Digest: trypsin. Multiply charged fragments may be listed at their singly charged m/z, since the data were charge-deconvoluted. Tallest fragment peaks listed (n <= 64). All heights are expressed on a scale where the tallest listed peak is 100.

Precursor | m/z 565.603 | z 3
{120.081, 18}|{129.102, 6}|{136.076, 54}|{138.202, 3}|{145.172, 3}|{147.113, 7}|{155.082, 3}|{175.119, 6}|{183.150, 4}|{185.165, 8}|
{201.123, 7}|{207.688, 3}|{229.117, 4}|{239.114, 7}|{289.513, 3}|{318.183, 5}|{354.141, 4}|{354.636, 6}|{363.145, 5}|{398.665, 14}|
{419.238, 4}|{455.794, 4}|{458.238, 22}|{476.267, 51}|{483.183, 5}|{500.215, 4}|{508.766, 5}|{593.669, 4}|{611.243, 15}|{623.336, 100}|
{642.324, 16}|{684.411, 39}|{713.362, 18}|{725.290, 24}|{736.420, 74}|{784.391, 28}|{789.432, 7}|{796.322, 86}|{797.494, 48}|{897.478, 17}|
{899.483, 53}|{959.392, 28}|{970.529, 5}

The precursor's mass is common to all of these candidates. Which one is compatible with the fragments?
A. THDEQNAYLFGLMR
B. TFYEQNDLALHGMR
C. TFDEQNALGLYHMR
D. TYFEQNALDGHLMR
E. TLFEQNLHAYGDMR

A
How many b and y ions match? 16 for A, 2 for B, 1 for C, 3 for D and 1 for E.

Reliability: confident
What each peak is: y5 at 623.336 | b7 at 796.322 | y6 at 736.420 | imm. Y at 136.076 | y7 at 899.483 | y4 at 476.267 | b8 at 959.392 | b6 at 725.290 | imm. F at 120.081 | b5 at 611.243 | b7^2 at 398.665 | b2 at 239.114 | y1 at 175.119 | b6-NH3^2 at 354.636 | b4 at 483.183 | b6^2 at 363.145 | y8 at 970.529 | internal-LFG at 318.183 | b3 at 354.141 | y3 at 419.238